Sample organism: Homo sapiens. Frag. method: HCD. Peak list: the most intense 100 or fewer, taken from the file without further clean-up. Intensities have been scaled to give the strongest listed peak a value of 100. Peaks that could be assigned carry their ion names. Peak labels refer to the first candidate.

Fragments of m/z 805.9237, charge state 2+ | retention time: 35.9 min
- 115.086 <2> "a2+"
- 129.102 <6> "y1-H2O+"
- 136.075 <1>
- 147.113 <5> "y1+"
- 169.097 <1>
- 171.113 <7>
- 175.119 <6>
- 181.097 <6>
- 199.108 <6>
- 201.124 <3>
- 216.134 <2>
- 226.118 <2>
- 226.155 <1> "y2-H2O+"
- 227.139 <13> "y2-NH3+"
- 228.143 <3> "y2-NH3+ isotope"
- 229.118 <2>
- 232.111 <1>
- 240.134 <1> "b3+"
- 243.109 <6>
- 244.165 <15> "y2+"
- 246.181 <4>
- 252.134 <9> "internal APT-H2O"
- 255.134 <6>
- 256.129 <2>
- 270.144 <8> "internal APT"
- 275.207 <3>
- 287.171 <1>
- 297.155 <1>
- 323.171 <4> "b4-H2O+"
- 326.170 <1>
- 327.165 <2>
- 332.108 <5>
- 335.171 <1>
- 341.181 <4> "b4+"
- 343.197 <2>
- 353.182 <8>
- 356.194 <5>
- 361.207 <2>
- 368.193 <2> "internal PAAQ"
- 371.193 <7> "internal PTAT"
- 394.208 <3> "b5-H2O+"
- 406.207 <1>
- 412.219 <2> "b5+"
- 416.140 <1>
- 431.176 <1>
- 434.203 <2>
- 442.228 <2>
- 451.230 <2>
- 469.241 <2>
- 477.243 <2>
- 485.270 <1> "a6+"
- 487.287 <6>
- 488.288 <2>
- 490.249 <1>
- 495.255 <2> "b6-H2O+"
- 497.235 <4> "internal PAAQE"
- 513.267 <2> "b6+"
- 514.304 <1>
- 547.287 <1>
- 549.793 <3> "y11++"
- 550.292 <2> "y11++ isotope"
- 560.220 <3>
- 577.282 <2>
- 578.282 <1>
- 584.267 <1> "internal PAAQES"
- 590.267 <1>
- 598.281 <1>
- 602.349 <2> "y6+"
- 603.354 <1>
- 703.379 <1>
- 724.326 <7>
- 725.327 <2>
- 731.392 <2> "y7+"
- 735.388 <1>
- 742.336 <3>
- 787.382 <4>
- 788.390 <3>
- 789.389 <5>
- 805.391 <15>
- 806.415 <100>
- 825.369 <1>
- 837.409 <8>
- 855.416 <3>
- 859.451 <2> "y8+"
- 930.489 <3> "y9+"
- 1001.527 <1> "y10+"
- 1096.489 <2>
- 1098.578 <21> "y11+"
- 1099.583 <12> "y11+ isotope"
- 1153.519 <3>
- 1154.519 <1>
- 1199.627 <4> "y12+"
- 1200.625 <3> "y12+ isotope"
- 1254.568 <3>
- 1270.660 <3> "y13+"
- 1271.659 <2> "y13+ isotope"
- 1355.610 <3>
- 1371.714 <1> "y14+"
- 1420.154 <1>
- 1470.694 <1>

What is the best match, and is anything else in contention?
AAPTATPAAQESGTIPK
Reliability: 99%
Next best: none in contention